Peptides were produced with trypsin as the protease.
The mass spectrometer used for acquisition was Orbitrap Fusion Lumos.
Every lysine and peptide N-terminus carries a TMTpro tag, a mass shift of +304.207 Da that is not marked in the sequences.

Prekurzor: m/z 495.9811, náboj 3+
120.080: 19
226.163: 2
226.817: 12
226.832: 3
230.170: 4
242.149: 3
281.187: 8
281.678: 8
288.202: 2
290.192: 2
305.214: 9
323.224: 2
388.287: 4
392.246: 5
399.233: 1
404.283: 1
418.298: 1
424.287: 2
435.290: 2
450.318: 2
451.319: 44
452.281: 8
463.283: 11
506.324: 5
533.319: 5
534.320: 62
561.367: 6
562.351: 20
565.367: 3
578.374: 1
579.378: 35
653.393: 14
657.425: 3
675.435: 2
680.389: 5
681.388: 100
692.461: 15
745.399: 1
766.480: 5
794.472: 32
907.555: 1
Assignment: SAAFLLQK 0.99
Mods: only the fixed ones | Chemical formula: C57[13C]14H118N12[15N]4O17 | Theoretical neutral mass: 1484.9212 Da | Precursor error: +0.2 ppm | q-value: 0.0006 | Stretches of unproven order: none
Peak identities:
- 451.319: y1
- 226.163: y1^2+
- 579.378: y2
- 290.192: y2^2+
- 692.461: y3
- 392.246: b1
- 463.283: b2
- 534.320: b3
- 681.388: b4
- 794.472: b5
- 907.555: b6
- 561.367: y2-18
- 562.351: y2-17
- 281.678: y2-17^2+
- 675.435: y3-17
- 435.290: a2
- 506.324: a3
- 653.393: a4
- 766.480: a5
- 242.149: internal LQ
- 120.080: imm. F
- 305.214: whole tag